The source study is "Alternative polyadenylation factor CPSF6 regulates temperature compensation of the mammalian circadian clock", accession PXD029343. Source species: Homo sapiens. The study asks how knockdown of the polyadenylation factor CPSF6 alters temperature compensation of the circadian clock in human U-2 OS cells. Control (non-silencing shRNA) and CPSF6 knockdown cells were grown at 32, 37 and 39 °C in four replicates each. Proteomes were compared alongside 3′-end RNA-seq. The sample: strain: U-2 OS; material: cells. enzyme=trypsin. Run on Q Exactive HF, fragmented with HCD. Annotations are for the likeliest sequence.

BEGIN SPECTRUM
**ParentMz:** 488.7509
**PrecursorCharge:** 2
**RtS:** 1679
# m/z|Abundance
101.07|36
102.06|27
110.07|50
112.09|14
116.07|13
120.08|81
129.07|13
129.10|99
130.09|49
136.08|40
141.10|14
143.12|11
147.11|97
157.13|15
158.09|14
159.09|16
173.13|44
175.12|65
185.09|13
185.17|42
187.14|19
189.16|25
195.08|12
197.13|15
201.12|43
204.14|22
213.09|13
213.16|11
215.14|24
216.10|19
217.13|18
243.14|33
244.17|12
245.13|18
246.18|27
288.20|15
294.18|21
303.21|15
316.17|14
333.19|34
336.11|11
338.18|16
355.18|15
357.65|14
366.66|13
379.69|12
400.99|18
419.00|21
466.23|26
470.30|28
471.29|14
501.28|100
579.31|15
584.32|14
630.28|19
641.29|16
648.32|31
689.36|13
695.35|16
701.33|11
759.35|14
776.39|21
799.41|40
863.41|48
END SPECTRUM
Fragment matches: 147.11 [y1], 333.19 [y2], 501.28 [y4], 648.32 [y5], 776.39 [y6], 863.41 [y7], 201.12 [b2], 129.10 [y1-18], 130.09 [y1-17], 316.17 [y2-17], 584.32 [y5-64], 759.35 [y6-17], 799.41 [y7-64], 173.13 [a2], 355.18 [int(PAW)], 101.07 [imm. Q], 159.09 [imm. W]
Candidate peptides: {"LSQM(+15.99)PAWK": 0.99}
Mods: oxidation on M4 | Chemical formula: C44H69N11O12S | Calculated monoisotopic mass: 975.4848 Da | Mass error: +2.5 ppm | Source protein: Phostensin (PPP1R18, Q6NYC8) | Position in protein: 33-40 | Organism: Homo sapiens | Neutral mass: 975.487 Da | Stretches of unproven order: P5-A6